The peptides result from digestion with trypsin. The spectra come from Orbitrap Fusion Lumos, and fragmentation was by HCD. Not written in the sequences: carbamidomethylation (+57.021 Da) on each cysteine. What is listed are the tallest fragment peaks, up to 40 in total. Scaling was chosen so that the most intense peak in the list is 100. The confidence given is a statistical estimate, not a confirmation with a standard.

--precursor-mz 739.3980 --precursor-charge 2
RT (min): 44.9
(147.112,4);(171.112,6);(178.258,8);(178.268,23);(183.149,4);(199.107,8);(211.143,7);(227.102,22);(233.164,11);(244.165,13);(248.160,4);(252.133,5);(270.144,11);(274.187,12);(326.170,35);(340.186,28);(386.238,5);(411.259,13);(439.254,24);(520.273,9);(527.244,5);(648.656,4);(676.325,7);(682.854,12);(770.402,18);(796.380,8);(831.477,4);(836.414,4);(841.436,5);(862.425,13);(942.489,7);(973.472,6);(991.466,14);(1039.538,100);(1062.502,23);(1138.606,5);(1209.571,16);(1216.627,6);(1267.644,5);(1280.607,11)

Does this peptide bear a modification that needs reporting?
No, none.

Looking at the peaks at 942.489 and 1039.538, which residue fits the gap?
Gap: 97.049 | Match: proline (P) | Residue mass: 97.053

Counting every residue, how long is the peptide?
It has 15 residues.

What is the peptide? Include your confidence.
IPEVPTAPATDAAPK
Match probability: 99%
Close rivals: none found

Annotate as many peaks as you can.
y1 147.112
a2 183.149
b2 211.143
PE internal 227.102
y2 244.165
PEV internal 326.170
b3 340.186
y4 386.238
a4 411.259
b4 439.254
y11++ 520.273
PATDAA internal 527.244
y14++ 682.854
y8 770.402
y9 841.436
y10 942.489
y11 1039.538
y12 1138.606
b13-H2O 1216.627
y13 1267.644
Probably mixed in: TPAFAESVTEGDVR, 2+, precursor 739.86. Ions: b2 199.107, b3 270.144, y2 274.187, y6 676.325, y8 862.425, y9 991.466, y10 1062.502, y11 1209.571, y12 1280.607